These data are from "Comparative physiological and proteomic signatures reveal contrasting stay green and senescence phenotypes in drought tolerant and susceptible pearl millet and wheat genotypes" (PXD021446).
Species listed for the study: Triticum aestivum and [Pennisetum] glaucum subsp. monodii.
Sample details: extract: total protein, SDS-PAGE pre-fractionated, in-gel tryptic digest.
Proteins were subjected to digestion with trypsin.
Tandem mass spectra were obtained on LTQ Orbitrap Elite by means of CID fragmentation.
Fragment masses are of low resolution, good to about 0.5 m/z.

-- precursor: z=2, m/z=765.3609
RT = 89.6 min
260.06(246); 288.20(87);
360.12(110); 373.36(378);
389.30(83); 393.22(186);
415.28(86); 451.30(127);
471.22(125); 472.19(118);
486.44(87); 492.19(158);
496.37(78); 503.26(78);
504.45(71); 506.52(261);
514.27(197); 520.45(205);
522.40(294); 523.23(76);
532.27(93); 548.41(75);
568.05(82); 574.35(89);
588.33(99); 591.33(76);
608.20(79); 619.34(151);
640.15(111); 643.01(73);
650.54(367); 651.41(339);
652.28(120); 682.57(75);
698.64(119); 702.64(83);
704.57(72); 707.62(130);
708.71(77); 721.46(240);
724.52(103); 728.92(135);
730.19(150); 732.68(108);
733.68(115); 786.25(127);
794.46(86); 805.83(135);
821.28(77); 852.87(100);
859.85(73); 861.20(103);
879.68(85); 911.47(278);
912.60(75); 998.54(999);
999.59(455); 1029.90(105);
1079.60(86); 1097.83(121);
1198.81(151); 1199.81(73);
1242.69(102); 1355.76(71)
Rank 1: SDETVSM(ox)IEAYLR (0.99)
Modified residues: oxidation on M7
Elemental formula: C64H104N16O25S
Monoisotopic mass: 1528.7079 Da
Precursor error: -0.4 ppm
Share of listed intensity explained: 36%
Backbone bonds with an ion: 7 of 12
Measured neutral mass: 1528.707 Da
Fragment ions:
mz,ion
288.20,y2
451.30,y3
522.40,y4
911.47,y7
998.54,y8
1198.81,y10
532.27,b5
619.34,b6
1242.69,b11
1355.76,b12
415.28,b4-H2O
514.27,b5-H2O
1079.60,b10 or y9-H2O
523.23,y4 M+1
912.60,y7 M+1
999.59,y8 M+1
1199.81,y10 M+1